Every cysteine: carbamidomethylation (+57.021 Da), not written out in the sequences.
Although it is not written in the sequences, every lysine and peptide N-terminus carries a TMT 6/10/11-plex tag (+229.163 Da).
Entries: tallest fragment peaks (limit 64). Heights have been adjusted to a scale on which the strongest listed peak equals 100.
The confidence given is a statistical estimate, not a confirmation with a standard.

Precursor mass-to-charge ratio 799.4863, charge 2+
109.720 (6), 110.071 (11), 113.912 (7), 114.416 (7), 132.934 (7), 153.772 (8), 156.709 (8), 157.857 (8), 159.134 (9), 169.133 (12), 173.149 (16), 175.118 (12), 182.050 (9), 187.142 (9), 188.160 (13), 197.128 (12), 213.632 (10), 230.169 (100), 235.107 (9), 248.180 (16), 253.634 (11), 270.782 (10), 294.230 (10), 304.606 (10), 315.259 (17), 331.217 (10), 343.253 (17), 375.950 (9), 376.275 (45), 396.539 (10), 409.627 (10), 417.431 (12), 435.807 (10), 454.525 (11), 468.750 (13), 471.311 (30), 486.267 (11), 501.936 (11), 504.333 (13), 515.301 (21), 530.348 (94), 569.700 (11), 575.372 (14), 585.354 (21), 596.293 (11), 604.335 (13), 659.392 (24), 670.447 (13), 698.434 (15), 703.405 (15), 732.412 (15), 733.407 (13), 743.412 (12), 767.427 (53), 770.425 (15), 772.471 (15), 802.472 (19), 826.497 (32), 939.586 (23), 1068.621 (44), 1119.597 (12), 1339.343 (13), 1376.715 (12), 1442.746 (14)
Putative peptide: LQNLQLQ[+0.9840]PGK [99%]
PTMs: deamidation on Q7
Calculated monoisotopic mass: 1596.9605 Da
Precursor error: -1.5 ppm
Intensity explained: 45%
Bond coverage: 8 of 9
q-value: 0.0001
Protein: Sterol carrier protein 2 (SCP2, A0ABI7ZBT2)
Residues: 550-559
Neutral mass: 1596.958 Da
Residues whose order the peaks leave open: P8-G9
Fragment ions: {"230.169": "whole tag", "315.259": "a1", "343.253": "b1", "376.275": "y1", "471.311": "b2", "530.348": "y3", "585.354": "b3", "659.392": "y4", "670.447": "a4", "698.434": "b4", "772.471": "y5", "826.497": "b5", "939.586": "b6", "1068.621": "b7"}

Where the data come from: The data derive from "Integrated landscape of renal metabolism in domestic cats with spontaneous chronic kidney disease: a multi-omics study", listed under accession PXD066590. The sample comes from Felis catus. Conditions of this sample: material: kidney cortex. Protein cleavage by trypsin. The experiment used Orbitrap Fusion Lumos as its mass spectrometer.